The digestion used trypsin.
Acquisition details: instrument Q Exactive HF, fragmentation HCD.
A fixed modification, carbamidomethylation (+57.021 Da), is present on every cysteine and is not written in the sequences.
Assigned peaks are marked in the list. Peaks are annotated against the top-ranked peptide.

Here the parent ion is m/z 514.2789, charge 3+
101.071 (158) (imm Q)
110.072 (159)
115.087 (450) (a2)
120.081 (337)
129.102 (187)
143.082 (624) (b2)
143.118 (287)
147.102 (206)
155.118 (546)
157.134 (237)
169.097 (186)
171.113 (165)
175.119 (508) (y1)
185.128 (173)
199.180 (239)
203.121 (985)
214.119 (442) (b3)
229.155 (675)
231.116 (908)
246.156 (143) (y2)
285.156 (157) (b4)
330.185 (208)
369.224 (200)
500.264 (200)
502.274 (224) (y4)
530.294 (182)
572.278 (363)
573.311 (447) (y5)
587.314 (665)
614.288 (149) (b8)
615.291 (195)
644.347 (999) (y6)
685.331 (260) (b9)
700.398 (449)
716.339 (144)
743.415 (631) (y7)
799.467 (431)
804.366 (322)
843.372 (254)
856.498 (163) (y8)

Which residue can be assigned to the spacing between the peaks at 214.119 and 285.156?
Delta = 71.037; match: alanine (A) (residue mass 71.037).

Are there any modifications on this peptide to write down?
Modifications to report: none.

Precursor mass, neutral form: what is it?
The calculation (m/z − 1.00728) × 3 returns 1539.815 Da.

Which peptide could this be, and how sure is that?
- AAAAAGSNALVAAQQAR, 0.99

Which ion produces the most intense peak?
Ion y6 is the peak at m/z 644.347: the last 6 residues (AAQQAR), charge 1+.

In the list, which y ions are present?
y1, y2, y4, y5, y6, y7 and y8.